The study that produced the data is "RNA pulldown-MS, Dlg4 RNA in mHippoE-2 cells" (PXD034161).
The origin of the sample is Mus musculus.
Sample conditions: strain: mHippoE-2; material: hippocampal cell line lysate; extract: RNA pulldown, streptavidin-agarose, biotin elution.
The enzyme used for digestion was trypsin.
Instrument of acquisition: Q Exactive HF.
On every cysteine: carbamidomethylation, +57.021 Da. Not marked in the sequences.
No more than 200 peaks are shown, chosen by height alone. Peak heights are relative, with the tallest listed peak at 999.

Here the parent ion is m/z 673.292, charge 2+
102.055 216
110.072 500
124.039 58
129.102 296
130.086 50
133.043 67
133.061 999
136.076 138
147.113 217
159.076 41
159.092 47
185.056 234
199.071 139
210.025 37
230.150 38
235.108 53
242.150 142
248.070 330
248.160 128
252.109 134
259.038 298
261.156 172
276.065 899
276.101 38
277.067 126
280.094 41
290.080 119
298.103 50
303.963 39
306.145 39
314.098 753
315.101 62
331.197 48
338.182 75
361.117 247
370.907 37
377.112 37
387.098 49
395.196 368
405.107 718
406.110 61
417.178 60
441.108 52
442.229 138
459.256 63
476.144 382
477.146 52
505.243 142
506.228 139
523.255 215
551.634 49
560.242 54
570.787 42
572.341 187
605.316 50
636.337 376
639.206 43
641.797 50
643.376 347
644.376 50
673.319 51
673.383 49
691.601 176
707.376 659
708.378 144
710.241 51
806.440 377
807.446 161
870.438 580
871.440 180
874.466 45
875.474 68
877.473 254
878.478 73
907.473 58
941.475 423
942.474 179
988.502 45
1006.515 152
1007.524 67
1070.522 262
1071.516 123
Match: DCEAYALQM[Oxidation]TK
Match confidence: confident
Mods: oxidation on M9
Calculated mass: 1344.5690 Da
Matched intensity: 67%
Bond coverage: 9 of 10
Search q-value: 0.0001
Order taken from the database: D1-C2
Explained peaks: y1 = 147.113, y2 = 248.160, y3 = 395.196, y4 = 523.255, y5 = 636.337, y6 = 707.376, y7 = 870.438, y8 = 941.475, y9 = 1070.522, b2 = 276.065, b3 = 405.107, b4 = 476.144, b5 = 639.206, b6 = 710.241, y1-H2O = 129.102, y1-NH3 = 130.086, y2-H2O = 230.150, y3-CH4SO = 331.197, y4-CH4SO = 459.256, y4-H2O = 505.243, y4-NH3 = 506.228, y5-CH4SO = 572.341, y6-CH4SO = 643.376, y7-CH4SO = 806.440, y8-CH4SO = 877.473, y9-CH4SO = 1006.515, b3-H2O = 387.098, a2 = 248.070, a3 = 377.112, int AY = 235.108, int LQ = 242.150, int QM[Oxidation] = 276.101, int CE = 290.080, int AYA = 306.145, int CEA = 361.117, Imm-E = 102.055, Imm-C(cam) = 133.043, Imm-Y = 136.076, b2 isotope = 277.067, b3 isotope = 406.110, b4 isotope = 477.146, y6-CH4SO isotope = 644.376, y6 isotope = 708.378, y7-CH4SO isotope = 807.446, y7 isotope = 871.440, y8-CH4SO isotope = 878.478, y8 isotope = 942.474, y9-CH4SO isotope = 1007.524